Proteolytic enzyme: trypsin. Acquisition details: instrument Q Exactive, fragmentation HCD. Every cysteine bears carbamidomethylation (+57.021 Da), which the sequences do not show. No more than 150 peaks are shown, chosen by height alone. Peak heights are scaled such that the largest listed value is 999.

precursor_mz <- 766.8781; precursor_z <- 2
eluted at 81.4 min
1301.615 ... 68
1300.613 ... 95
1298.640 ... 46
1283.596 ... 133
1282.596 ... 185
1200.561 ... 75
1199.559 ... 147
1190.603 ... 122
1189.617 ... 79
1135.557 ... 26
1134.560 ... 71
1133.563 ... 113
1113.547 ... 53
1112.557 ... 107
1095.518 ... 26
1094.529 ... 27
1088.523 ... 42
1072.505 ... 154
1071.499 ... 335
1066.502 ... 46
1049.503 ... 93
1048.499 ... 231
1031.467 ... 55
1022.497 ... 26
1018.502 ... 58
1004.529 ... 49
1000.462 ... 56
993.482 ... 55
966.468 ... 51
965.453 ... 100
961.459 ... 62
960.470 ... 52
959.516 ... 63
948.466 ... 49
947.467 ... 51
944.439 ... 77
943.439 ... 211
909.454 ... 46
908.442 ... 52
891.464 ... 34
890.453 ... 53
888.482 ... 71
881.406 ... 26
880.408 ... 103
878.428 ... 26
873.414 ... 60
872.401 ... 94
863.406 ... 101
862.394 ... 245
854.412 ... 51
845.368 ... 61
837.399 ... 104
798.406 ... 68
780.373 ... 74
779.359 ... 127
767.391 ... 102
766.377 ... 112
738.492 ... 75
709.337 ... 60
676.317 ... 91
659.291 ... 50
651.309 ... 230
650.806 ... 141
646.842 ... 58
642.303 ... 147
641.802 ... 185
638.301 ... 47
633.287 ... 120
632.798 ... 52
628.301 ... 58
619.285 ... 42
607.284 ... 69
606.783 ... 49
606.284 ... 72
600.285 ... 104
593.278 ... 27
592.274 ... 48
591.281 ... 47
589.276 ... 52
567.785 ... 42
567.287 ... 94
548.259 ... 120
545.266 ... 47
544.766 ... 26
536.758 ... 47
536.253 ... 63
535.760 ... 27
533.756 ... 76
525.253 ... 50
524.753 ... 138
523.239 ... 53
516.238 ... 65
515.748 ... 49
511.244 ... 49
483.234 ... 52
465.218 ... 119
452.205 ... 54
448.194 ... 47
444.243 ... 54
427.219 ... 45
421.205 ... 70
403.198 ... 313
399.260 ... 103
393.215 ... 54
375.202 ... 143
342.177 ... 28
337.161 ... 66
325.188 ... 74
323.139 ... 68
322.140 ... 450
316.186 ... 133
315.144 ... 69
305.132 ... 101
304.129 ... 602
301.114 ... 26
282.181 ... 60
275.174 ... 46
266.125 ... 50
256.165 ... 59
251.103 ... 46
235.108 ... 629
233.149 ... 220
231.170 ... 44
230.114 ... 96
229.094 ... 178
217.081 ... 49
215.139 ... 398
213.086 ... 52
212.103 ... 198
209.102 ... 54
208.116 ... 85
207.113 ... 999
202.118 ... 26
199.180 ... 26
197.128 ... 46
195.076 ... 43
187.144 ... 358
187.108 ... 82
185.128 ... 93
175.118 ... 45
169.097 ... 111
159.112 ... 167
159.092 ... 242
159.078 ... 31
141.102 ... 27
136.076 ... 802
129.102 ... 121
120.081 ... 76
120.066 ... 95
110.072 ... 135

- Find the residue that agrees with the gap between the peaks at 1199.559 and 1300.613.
  Between the peaks lies a gap of 101.054, matching threonine (T), for which the residue mass is 101.048.

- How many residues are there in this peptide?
  Peptide length = 13 residues.

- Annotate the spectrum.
  y1 +T 120.066, y2 +L 233.149, y7 798.406, y9 +WQ 1112.557, y11 +SV 1298.640, b2 +AY 235.108, b3 +S 322.140, b4 +V 421.205, b7 +WQH 872.401, b8 +A 943.439, b9 +Q 1071.499, b9²⁺ 536.253, b10 +Q 1199.559, b10²⁺ 600.285, b11 +T 1300.613, b11²⁺ 650.806, y2-H2O 215.139, y3-H2O 316.186, y4-H2O 444.243, y9-H2O 1094.529, y9-NH3 1095.518, y9-NH3²⁺ 548.259, b3-H2O 304.129, b4-H2O 403.198, b5-H2O 589.276, b10-H2O²⁺ 591.281, b11-H2O 1282.596, b11-H2O²⁺ 641.802, a2 207.113, a4 393.215, SV-CO internal 159.112, SV-H2O internal 169.097, SV internal 187.108, QT-CO internal 202.118, HA internal 209.102, QT-H2O internal 212.103, QT internal 230.114, YS internal 251.103, QH internal 266.125, WQ internal 315.144, QHA internal 337.161, WQH internal 452.205, QHAQ internal 465.218, WQHA internal 523.239, immonium H 110.072, immonium Y 136.076, immonium W 159.092, a2 M+1 208.116, b3-H2O M+1 305.132, b9²⁺ M+1 536.758, b11-H2O²⁺ M+1 642.303, b8 M+1 944.439, b9 M+1 1072.505, b10 M+1 1200.561, b11-H2O M+1 1283.596, b11 M+1 1301.615

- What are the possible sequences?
  * AYSVWQHAQQTLT, 99%

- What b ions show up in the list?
  b2, b3, b4, b7, b8, b9, b10 and b11.

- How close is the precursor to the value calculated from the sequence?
  Taking 766.8782 as the calculated m/z, the error equals -0.2 ppm.